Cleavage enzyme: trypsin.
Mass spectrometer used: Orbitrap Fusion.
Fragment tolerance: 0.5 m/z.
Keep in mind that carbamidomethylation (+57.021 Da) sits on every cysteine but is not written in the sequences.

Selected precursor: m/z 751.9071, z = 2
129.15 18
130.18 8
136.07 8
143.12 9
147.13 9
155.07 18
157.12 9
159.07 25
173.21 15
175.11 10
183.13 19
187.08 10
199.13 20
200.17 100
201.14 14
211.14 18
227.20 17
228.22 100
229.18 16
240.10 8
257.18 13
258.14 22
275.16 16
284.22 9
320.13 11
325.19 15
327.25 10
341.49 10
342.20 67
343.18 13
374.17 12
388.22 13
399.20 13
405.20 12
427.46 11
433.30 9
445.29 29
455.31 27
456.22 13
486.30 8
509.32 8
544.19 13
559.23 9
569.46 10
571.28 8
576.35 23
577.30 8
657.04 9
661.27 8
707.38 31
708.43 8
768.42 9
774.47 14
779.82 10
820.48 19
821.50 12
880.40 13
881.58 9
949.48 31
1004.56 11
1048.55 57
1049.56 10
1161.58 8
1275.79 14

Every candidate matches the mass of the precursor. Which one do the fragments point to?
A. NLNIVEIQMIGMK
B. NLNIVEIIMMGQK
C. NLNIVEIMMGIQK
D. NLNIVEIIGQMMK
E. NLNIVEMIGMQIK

Choice C, NLNIVEIMMGIQK. Matched b and y ions stand at 10 for A, 11 for B, 14 for C, 10 for D and 11 for E.

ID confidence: 99%
Fragment annotation:
y1: 147.13
y2: 275.16
y3: 388.22
y4: 445.29
y5: 576.35
y6: 707.38
y7: 820.48
y8: 949.48
y9: 1048.55
y10: 1161.58
y11: 1275.79
b2: 228.22
b3: 342.20
b4: 455.31
y1-18: 129.15
y2-18: 257.18
y2-17: 258.14
b2-17: 211.14
b3-17: 325.19
a2: 200.17
y5 M+1: 577.30
y6 M+1: 708.43
y7 M+1: 821.50
y9 M+1: 1049.56